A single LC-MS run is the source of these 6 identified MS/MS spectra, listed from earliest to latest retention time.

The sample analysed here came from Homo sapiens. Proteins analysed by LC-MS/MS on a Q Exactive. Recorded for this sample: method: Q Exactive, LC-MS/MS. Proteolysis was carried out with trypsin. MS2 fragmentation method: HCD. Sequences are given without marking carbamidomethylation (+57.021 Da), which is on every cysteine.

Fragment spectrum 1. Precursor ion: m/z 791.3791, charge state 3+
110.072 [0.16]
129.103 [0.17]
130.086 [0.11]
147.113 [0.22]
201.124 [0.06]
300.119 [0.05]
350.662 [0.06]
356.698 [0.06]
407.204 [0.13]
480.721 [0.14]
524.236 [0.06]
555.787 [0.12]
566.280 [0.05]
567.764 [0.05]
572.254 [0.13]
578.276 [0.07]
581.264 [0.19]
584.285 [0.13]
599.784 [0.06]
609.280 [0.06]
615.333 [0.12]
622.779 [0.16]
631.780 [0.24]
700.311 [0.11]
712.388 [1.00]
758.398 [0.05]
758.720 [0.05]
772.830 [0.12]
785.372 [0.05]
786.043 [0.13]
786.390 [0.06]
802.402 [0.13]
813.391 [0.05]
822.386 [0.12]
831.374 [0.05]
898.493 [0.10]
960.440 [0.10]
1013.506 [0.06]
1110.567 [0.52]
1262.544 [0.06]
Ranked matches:
  SFRGHDLM(ox)SNTPDSVPPEELK (very high, 99%)
What each peak is: 712.388 [y6] | 1110.567 [y10] | 631.780 [b11²⁺] | 147.113 [y1] | 581.264 [b10²⁺] | 129.103 [y1-H2O] | 110.072 [Imm-H] | 622.779 [b11-H2O²⁺] | 480.721 [b8²⁺] | 407.204 [b7²⁺] | 572.254 [b10-H2O²⁺] | 615.333 [y5] | 772.830 [b14-NH3²⁺] | 555.787 [y10²⁺] | 700.311 [b6] | 130.086 [y1-NH3] | 898.493 [y8] | 960.440 [b8] | 350.662 [b6²⁺] | 1013.506 [y9] | 356.698 [y6²⁺] | 1262.544 [b11] | 524.236 [b9²⁺] | 813.391 [b7] | 566.280 [int(PPEEL)] | 785.372 [precursor-H2O³⁺] | 300.119 [int(PDS)]

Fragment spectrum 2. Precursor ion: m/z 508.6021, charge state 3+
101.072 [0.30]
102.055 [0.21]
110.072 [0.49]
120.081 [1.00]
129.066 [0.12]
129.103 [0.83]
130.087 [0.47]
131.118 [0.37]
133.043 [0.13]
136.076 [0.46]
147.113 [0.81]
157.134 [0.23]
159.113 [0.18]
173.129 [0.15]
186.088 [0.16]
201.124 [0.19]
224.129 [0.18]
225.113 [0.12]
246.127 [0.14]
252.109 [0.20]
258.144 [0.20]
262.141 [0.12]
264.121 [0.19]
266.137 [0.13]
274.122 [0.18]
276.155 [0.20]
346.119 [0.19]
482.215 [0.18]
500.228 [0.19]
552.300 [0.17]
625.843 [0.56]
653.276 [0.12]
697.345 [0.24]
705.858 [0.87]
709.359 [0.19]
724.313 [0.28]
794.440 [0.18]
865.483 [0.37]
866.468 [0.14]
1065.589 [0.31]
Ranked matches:
  ICGQSLANKYLEK (very high, 99%)
What each peak is: 705.858 [y12²⁺] | 129.103 [y1-H2O] | 147.113 [y1] | 625.843 [y11²⁺] | 130.087 [y1-NH3] | 136.076 [Imm-Y] | 865.483 [y7] | 1065.589 [y9] | 101.072 [Imm-Q] | 697.345 [y12-NH3²⁺] | 102.055 [Imm-E] | 276.155 [y2] | 258.144 [y2-H2O] | 346.119 [int(CGQ)] | 201.124 [int(SL)] | 794.440 [y6] | 274.122 [b2] | 552.300 [y4] | 186.088 [int(GQ)] | 173.129 [int(SL-CO)] | 246.127 [a2] | 133.043 [Imm-C(cam)]

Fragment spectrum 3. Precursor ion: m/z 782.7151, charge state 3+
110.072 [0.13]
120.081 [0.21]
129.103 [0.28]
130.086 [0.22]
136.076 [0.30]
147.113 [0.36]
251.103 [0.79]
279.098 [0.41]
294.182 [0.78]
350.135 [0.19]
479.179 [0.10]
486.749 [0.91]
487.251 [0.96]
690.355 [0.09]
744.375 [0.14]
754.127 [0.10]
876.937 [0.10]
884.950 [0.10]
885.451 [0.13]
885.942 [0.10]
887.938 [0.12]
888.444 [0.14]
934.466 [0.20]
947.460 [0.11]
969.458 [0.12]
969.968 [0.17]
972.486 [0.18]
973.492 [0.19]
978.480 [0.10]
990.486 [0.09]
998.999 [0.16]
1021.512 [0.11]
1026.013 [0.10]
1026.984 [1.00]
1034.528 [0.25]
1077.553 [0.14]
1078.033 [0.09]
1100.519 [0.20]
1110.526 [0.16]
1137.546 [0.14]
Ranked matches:
  DYAEVGRVGYVSGWGRNAN(deam)FK (high, 85%)
  DYAEVGRVGYVSGWGRN(deam)ANFK (very low, 10%)
The fragments leave the site open.
What each peak is, taking the likeliest candidate: 1026.984 [b19²⁺] | 251.103 [a2] | 294.182 [y2] | 279.098 [b2] | 147.113 [y1] | 136.076 [Imm-Y] | 129.103 [y1-H2O] | 1034.528 [y19²⁺] | 130.086 [y1-NH3] | 120.081 [Imm-F] | 1100.519 [b20²⁺] | 350.135 [b3] | 969.968 [b18²⁺ iso1] | 1110.526 [b10] | 998.999 [y18²⁺] | 1137.546 [y10] | 744.375 [y20³⁺] | 885.451 [y16²⁺ iso1] | 969.458 [b18²⁺] | 947.460 [b9] | 884.950 [y16²⁺] | 1026.013 [y19-NH3²⁺] | 876.937 [b16²⁺] | 479.179 [b4] | 990.486 [y18-NH3²⁺]

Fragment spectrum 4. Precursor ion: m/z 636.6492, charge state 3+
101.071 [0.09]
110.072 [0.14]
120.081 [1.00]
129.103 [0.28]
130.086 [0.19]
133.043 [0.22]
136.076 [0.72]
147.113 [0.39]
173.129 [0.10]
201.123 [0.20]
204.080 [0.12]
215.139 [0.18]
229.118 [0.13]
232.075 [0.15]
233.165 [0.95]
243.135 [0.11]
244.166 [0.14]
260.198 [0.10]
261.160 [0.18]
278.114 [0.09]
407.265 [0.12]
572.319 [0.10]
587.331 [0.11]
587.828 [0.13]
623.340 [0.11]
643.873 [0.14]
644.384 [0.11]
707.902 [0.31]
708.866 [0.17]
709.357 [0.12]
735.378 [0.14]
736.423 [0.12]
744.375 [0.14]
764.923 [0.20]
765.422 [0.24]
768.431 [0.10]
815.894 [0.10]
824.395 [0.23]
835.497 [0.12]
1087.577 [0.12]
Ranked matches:
  FICASNQN(deam)HVLTDFIK (high, 90%)
  FICASN(deam)QNHVLTDFIK (very low, 5%)
The fragments leave the site open.
What each peak is, taking the likeliest candidate: 120.081 [Imm-F] | 233.165 [a2] | 147.113 [y1] | 129.103 [y1-H2O] | 824.395 [y14²⁺] | 133.043 [Imm-C(cam)] | 130.086 [y1-NH3] | 215.139 [int(LT)] | 261.160 [b2] | 708.866 [y12²⁺] | 232.075 [int(CA)] | 735.378 [y13-H2O²⁺] | 110.072 [Imm-H] | 744.375 [y13²⁺] | 835.497 [y7] | 407.265 [y3] | 736.423 [y6] | 204.080 [int(CA-CO)] | 1087.577 [y9] | 623.340 [y5] | 260.198 [y2] | 101.071 [Imm-Q]

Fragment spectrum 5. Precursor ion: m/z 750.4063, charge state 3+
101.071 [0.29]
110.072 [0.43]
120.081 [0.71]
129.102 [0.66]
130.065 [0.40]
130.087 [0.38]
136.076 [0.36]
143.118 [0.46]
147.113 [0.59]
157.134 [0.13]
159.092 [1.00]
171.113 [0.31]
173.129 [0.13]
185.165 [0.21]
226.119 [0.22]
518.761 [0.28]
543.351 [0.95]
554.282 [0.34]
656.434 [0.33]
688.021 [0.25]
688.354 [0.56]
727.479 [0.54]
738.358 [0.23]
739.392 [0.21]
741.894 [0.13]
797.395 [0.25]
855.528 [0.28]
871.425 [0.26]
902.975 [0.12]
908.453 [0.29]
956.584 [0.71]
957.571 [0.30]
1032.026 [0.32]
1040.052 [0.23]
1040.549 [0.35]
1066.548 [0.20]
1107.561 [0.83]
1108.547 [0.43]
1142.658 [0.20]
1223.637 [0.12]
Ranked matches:
  AVGPSRAPGDQAWTQALPSVIK (high, 90%)
What each peak is: 159.092 [Imm-W] | 543.351 [y5] | 1107.561 [b12] | 956.584 [y9] | 129.102 [y1-H2O] | 147.113 [y1] | 727.479 [y7] | 143.118 [a2] | 130.087 [y1-NH3] | 1040.549 [y20²⁺ iso1] | 554.282 [b12²⁺] | 656.434 [y6] | 171.113 [b2] | 101.071 [Imm-Q] | 908.453 [b10] | 518.761 [b11²⁺] | 855.528 [y8] | 797.395 [b16²⁺] | 1040.052 [y20²⁺] | 226.119 [int(APG)] | 1142.658 [y10]

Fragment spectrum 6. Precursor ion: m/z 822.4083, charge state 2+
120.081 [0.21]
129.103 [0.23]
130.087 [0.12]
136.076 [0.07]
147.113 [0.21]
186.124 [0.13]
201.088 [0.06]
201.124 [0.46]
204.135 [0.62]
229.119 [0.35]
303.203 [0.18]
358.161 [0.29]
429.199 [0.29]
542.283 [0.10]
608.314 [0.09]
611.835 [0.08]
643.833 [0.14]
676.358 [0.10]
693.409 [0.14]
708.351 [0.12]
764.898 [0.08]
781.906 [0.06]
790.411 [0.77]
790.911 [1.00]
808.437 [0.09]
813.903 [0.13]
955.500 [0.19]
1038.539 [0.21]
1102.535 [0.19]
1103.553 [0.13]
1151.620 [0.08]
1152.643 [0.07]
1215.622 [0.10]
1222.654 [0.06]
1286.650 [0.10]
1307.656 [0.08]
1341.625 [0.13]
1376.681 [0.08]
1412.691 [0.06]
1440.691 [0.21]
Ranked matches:
  DLEALM(ox)FDRSFVGK (very high, 99%)
What each peak is: 790.911 [precursor-CH4SO²⁺ iso1] | 790.411 [precursor-CH4SO²⁺] | 204.135 [y2] | 201.124 [a2] | 229.119 [b2] | 358.161 [b3] | 429.199 [b4] | 129.103 [y1-H2O] | 1440.691 [b12] | 147.113 [y1] | 1038.539 [y9-CH4SO] | 120.081 [Imm-F] | 1102.535 [y9] | 955.500 [y8] | 303.203 [y3] | 693.409 [y6] | 643.833 [y11²⁺] | 813.903 [precursor-NH3²⁺] | 1341.625 [b11] | 186.124 [y2-H2O] | 708.351 [y12²⁺] | 130.087 [y1-NH3] | 676.358 [y12-CH4SO²⁺] | 1215.622 [y10] | 542.283 [b5] | 1286.650 [y11] | 808.437 [y7] | 608.314 [y10²⁺] | 611.835 [y11-CH4SO²⁺] | 764.898 [y13²⁺] | 1376.681 [b12-CH4SO] | 1151.620 [y10-CH4SO] | 1412.691 [a12] | 1222.654 [y11-CH4SO] | 201.088 [int(EA)]